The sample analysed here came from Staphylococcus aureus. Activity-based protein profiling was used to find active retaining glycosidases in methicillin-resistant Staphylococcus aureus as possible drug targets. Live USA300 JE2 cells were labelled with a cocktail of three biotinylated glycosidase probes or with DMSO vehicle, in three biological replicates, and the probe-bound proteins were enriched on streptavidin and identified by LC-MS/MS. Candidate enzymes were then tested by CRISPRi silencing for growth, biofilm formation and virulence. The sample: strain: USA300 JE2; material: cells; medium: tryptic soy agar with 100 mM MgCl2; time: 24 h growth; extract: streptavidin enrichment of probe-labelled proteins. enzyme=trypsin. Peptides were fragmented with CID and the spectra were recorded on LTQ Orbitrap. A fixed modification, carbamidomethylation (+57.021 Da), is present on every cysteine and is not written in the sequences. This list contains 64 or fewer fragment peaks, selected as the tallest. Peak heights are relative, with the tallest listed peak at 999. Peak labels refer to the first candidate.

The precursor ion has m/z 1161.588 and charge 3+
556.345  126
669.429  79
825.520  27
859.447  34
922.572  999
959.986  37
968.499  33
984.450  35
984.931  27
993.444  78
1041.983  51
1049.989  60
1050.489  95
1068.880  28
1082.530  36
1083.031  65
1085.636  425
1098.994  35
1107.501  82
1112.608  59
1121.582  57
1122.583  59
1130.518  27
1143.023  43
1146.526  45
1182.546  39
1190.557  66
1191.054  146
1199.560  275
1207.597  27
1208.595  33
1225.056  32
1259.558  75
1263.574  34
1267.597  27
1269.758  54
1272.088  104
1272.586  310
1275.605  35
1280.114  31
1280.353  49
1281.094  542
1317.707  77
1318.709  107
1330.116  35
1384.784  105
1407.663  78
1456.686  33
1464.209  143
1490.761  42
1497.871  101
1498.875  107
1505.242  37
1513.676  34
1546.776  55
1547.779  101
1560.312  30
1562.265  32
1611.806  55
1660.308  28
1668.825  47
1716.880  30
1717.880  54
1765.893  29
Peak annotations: 556.345 y_5, 669.429 y_6, 825.520 y_8, 922.572 y_9, 1085.636 y_10, 1269.758 y_12, 1384.784 y_13, 1497.871 y_14, 1112.608 y_21++, 1068.880 y_31+++, 1130.518 b_11, 1259.558 b_12, 993.444 b_19++, 1049.989 b_20++, 1107.501 b_21++, 1199.560 b_23++, 1281.094 b_24++, 1407.663 b_27++, 1464.209 b_28++, 1562.265 b_30++, 1611.806 b_31++, 1668.825 b_32++, 984.450 b_9-H2O, 984.931 b_19-NH3++, 1098.994 b_21-NH3++, 1190.557 b_23-H2O++, 1191.054 b_23-NH3++, 1272.088 b_24-H2O++, 1272.586 b_24-NH3++, 1660.308 b_32-NH3++, 1050.489 b_20++ 13C, 1498.875 y_14 13C
Interpretation: MFSPSPAHFGAEPNSNTNVIDLAYPGVLPVVNK (90%)
Chemical formula: C158H240N40O47S | Calculated monoisotopic mass: 3481.7340 Da | Bond coverage: 14 of 32 | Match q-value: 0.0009 | Organism: Staphylococcus aureus